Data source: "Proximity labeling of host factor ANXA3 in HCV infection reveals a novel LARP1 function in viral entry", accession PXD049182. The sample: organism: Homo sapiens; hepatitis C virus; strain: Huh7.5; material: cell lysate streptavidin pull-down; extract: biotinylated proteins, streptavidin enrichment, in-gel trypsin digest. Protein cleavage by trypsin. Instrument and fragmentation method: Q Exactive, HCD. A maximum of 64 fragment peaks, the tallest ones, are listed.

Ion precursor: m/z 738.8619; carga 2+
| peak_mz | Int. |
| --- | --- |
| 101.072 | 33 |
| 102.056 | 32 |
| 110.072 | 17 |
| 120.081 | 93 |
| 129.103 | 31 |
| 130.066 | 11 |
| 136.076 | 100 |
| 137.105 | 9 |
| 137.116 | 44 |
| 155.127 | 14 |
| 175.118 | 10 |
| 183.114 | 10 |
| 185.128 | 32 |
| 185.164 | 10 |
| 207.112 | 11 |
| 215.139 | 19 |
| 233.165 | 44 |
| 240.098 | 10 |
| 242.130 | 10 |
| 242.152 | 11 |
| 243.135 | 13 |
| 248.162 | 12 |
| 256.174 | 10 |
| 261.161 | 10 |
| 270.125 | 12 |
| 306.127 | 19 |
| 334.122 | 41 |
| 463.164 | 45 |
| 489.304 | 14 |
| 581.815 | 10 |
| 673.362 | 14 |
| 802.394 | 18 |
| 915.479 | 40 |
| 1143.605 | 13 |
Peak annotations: 155.127 [y1 +K[Label:13C(6)15N(2)]], 256.174 [y2 +T], 673.362 [y6], 802.394 [y7 +E], 915.479 [y8 +L], 1143.605 [y10 +EV], 334.122 [b2 +M[Oxidation]W], 463.164 [b3 +E], 137.116 [y1-H2O], 270.125 [b2-CH4SO], 306.127 [a2], 101.072 [immonium Q], 102.056 [immonium E]
Best match: M[Oxidation]WEVLESTTQTK[Label:13C(6)15N(2)] (prob. 85%) or MW[Oxidation]EVLESTTQTK[Label:13C(6)15N(2)] (prob. 15%)
Modified residues: oxidation on M1 and a heavy SILAC label on K12; Molecular formula: C57[13C]6H101N13[15N]2O23S; Monoisotopic mass: 1475.7057 Da; Error: +2.4 ppm; Backbone bonds with an ion: 7 of 11; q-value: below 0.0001; Protein: Spectrin beta chain, non-erythrocytic 1 (SPTBN1, Q01082); Neutral mass: 1475.709 Da; Order not shown by the fragments: M1-W2, S7-Q10